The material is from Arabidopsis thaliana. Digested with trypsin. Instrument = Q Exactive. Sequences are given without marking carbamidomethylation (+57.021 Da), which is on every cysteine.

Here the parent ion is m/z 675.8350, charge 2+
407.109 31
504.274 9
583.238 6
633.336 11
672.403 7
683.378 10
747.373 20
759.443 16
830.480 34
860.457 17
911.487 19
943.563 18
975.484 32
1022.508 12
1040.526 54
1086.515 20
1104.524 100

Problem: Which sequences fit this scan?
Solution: FVEDLNEM[Oxidation]LPK [0.99]

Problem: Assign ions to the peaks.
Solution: y6-CH4SO+ at 683.378, y6+ at 747.373, y7+ at 860.457, y8-CH4SO+ at 911.487, y8+ at 975.484, y9-CH4SO+ at 1040.526, y9-H2O+ at 1086.515, y9+ at 1104.524

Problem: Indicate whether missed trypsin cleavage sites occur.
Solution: No missed cleavages.

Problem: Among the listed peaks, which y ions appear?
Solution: y6, y7, y8 and y9.